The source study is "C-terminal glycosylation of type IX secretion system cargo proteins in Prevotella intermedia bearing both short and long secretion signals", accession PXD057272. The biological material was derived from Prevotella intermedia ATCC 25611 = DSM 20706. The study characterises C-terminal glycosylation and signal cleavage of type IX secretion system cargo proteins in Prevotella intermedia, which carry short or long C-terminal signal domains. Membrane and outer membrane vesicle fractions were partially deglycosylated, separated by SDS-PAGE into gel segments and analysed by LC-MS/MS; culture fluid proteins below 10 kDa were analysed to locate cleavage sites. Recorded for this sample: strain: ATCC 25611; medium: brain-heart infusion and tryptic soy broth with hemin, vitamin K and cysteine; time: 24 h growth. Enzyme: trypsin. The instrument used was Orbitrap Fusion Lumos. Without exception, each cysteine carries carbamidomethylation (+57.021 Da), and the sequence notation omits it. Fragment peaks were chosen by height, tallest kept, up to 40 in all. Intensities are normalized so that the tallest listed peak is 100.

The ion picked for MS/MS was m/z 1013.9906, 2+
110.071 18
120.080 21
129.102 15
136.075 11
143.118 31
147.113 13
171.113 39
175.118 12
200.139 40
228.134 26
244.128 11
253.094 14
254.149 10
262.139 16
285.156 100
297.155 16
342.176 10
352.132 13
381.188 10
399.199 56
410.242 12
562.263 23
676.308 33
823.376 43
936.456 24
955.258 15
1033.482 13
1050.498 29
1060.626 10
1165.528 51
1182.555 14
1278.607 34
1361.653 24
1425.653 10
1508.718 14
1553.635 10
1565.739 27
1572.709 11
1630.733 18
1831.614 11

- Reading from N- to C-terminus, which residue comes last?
  The residue is lysine (K).

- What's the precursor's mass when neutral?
  M = (m/z − 1.00728) × 2 = 2025.967 Da.

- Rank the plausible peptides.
  1. GINLGFM(ox)IDNLFNYHDK | firm, 98%

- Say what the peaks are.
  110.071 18 imm. H
120.080 21 imm. F
129.102 15 y1-H2O
136.075 11 imm. Y
143.118 31 a2
147.113 13 y1
171.113 39 b2
175.118 12 unknown
200.139 40 internal IN-CO
228.134 26 internal IN
244.128 11 y2-H2O
253.094 14 internal HD
254.149 10 unknown
262.139 16 y2
285.156 100 b3
297.155 16 unknown
342.176 10 unknown
352.132 13 internal GFM(ox)
381.188 10 y3-H2O
399.199 56 y3
410.242 12 unknown
562.263 23 y4
676.308 33 y5
823.376 43 y6
936.456 24 y7
955.258 15 unknown
1033.482 13 y8-NH3
1050.498 29 y8
1060.626 10 unknown
1165.528 51 y9
1182.555 14 unknown
1278.607 34 y10
1361.653 24 y11-CH4SO
1425.653 10 y11
1508.718 14 y12-CH4SO
1553.635 10 unknown
1565.739 27 y13-CH4SO
1572.709 11 y12
1630.733 18 unknown
1831.614 11 unknown